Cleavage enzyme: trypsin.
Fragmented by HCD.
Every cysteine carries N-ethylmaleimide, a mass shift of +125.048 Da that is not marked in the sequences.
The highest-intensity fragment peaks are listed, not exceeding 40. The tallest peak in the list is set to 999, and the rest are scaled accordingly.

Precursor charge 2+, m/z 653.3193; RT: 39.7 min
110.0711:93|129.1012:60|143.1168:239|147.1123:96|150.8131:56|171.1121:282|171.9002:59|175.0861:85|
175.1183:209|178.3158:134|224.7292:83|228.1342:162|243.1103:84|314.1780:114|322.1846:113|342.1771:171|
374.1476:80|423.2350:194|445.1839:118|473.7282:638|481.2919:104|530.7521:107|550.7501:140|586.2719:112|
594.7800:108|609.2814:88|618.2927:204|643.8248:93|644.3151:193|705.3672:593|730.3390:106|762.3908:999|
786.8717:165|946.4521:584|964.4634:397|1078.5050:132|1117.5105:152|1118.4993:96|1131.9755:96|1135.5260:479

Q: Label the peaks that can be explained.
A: 143.1168 = a2; 171.1121 = b2; 175.1183 = y1; 228.1342 = b3; 243.1103 = internal-AGN; 322.1846 = y2; 342.1771 = b4; 374.1476 = internal-GNW(+15.99); 423.2350 = y3; 445.1839 = internal-AGNW(+15.99); 473.7282 = y8-H2O++; 530.7521 = y9-H2O++; 594.7800 = y11-H2O++; 644.3151 = precursor-H2O++; 705.3672 = y6; 762.3908 = y7; 946.4521 = y8-H2O; 964.4634 = y8; 1078.5050 = y9; 1117.5105 = y10-H2O; 1118.4993 = y10-NH3; 1135.5260 = y10

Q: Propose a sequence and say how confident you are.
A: VAGNW(+15.99)GPNATFR
Probability correct: 90%
Next best: nothing close

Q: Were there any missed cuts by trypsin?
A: No site was missed.

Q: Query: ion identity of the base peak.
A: m/z 762.3908 = y7; the last 7 residues (GPNATFR), charge 1+.

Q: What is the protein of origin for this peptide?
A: Amine oxidase domain-containing protein (AAT19DRAFT_10370, A0A2T0A0I1, Rhodotorula toruloides), residues 202 to 213 (not unique: other genes encoding it, 3).

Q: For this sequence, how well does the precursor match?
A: The calculated m/z is 653.3204, so the error is -1.6 ppm.